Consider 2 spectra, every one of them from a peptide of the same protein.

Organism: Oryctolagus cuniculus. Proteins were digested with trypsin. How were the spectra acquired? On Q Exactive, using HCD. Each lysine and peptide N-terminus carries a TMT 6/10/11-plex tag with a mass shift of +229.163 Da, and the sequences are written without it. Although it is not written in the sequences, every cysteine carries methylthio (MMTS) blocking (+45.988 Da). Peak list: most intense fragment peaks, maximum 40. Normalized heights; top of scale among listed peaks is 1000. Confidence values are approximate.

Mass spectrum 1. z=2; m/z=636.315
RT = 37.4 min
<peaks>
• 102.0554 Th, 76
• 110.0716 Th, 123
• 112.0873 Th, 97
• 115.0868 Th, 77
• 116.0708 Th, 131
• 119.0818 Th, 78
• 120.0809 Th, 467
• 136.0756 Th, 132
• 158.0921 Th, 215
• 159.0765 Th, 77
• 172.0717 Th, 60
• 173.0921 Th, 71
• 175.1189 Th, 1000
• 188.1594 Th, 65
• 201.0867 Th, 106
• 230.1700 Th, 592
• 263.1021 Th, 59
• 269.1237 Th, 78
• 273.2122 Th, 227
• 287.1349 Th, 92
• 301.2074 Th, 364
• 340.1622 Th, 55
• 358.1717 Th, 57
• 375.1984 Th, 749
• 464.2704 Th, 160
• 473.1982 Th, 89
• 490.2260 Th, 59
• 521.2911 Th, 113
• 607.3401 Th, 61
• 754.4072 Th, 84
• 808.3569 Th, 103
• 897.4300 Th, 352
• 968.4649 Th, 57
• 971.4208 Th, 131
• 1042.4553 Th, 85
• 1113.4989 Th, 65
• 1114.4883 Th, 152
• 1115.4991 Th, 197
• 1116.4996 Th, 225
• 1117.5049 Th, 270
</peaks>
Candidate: AYGNFDAER
Match probability: 99%
Fragment ions: y1 175.12; y3 375.20; y4 490.23; y7 808.36; y8 971.42; b1 301.21; b2 464.27; b3 521.29; b6 897.43; b7 968.46; y1-NH3 158.09; y2-NH3 287.13; y3-NH3 358.17; y4-NH3 473.20; a1 273.21; GN internal 172.07; AE-CO internal 173.09; AE internal 201.09; FD internal 263.10; imm. E 102.06; imm. R-NH3 112.09; imm. F 120.08; imm. Y 136.08; intact tag 230.17

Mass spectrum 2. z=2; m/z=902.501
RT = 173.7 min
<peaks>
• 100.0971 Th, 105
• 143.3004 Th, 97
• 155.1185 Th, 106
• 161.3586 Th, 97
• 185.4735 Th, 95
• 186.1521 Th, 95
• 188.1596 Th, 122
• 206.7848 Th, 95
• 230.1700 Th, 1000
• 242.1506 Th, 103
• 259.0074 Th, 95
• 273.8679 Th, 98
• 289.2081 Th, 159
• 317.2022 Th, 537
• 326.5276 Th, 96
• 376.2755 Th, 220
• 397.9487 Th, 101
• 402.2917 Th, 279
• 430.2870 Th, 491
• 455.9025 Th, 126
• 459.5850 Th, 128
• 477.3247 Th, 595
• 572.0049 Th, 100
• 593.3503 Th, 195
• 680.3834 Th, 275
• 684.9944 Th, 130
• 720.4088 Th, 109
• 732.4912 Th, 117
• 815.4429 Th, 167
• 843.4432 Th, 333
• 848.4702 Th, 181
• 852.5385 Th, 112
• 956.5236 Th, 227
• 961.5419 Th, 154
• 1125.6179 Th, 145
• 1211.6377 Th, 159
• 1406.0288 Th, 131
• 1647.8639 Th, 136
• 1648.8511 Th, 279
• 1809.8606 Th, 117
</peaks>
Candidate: SLYSYIQQDTK
Match probability: 99%
Fragment ions: y1 376.28; y2 477.32; y4 720.41; y5 848.47; y6 961.54; y8 1211.64; b1 317.20; b2 430.29; b3 593.35; b4 680.38; b5 843.44; b6 956.52; a1 289.21; a2 402.29; IQ internal 242.15; intact tag 230.17

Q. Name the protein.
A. Annexin (ICE2, A0A5F9DEV8).

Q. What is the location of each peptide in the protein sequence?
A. AYGNFDAER (29-37), SLYSYIQQDTK (314-324).

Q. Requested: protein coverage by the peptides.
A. Out of 382 residues, 20; that is 5%.